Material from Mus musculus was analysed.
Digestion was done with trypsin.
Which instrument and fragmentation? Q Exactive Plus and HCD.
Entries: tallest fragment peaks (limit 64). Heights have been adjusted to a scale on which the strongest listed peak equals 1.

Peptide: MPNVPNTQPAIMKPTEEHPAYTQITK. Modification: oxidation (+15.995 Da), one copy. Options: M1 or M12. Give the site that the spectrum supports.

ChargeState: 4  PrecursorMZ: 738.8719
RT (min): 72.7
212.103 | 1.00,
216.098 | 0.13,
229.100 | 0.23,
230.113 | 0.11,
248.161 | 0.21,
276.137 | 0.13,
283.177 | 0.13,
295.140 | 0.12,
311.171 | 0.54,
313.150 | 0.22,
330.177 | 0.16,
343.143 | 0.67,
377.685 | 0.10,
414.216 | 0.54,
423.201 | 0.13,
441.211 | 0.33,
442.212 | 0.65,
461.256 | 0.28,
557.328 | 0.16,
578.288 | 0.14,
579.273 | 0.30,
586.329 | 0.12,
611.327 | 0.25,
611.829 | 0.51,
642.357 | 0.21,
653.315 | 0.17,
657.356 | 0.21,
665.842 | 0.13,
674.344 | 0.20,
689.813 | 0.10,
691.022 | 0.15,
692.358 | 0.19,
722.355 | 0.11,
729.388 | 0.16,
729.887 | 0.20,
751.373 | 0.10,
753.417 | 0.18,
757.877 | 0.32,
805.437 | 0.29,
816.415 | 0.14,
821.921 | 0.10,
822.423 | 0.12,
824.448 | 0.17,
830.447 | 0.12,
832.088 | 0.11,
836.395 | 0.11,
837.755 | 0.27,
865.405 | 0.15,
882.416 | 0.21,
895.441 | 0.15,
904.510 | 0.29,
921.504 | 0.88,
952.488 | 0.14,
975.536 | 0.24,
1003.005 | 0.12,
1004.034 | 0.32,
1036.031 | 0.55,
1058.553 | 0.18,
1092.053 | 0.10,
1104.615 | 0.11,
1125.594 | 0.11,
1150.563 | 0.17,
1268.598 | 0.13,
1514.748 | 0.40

For b3 at 343.143, b4 at 442.212 and y18++ at 1036.031, M12 gives a match and placement on M1 gives none. The position is M12, as in MPNVPNTQPAIM(ox)KPTEEHPAYTQITK.

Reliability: confident
Identified fragments: b2 at 229.100; y2 at 248.161; int PNT-H2O at 295.140; int PNV at 311.171; int PNT at 313.150; b3 at 343.143; a4 at 414.216; int PNTQ at 441.211; b4 at 442.212; y8++ at 461.256; b6 at 653.315; y18+++ at 691.022; y6 at 753.417; y13++ at 757.877; y14++ at 821.921; y14++ isotope at 822.423; y7 at 824.448; y22+++ at 837.755; b8 at 882.416; y15++ at 895.441; y8 at 921.504; y18-CH4SO++ at 1004.034; y18++ at 1036.031; y9 at 1058.553; y13 at 1514.748